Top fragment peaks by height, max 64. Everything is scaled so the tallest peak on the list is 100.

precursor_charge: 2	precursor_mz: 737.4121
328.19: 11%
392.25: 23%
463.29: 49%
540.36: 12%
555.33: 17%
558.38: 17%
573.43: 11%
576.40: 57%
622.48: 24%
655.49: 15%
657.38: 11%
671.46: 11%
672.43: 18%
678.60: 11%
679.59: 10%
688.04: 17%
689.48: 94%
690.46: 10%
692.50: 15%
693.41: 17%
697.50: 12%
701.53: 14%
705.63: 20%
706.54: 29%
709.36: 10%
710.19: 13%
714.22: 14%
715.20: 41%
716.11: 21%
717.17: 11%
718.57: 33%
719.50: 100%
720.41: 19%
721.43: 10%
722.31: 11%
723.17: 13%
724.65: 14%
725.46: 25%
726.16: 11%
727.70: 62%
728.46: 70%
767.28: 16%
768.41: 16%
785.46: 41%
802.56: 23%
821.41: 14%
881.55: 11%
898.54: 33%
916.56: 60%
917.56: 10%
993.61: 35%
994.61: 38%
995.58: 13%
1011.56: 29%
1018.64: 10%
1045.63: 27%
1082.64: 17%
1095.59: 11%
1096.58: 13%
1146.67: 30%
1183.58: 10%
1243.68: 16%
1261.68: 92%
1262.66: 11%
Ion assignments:
392.25 y4
463.29 y5 +A
576.40 y6 +I
689.48 y7 +I
802.56 y8 +I
916.56 y9 +N
1045.63 y10 +E
1146.67 y11 +T
1261.68 y12 +D
688.04 y13^2+ +L
328.19 b3 +VLD
785.46 b7
898.54 b8 +I
1011.56 b9 +I
1082.64 b10 +A
1183.58 b11 +T
671.46 y7-H2O
1243.68 y12-H2O
540.36 b5-H2O
881.55 b8-NH3
993.61 b9-H2O
994.61 b9-NH3
558.38 b5 or y6-H2O
672.43 b6 or y7-NH3
728.46 precursor-H2O^2+
690.46 y7 isotope
917.56 y9 isotope
995.58 b9-NH3 isotope
1262.66 y12 isotope
Proposed peptide: VLDTENIIIATGSK
Confidence: 99%
Mods: none | Chemical formula: C64H112N16O23 | Precursor error: +0.7 ppm | Bonds covered: 11 of 13 | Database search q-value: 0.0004 | Protein's organism: Clostridioides difficile | Observed mass: 1472.810 Da

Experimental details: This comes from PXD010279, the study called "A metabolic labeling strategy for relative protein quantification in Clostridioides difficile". Sample species: Clostridioides difficile 630. Conditions of this sample: strain: 630Δerm; material: cells; extract: cytosolic protein fraction; medium: brain heart infusion (BHI) complex medium; time: early stationary phase; internal standard: 15N-labelled cells grown on 15N-CDCM. The protease used was trypsin. Spectra were recorded on LTQ Orbitrap Velos using CID fragmentation. Fragment masses are of low resolution, good to about 0.5 m/z.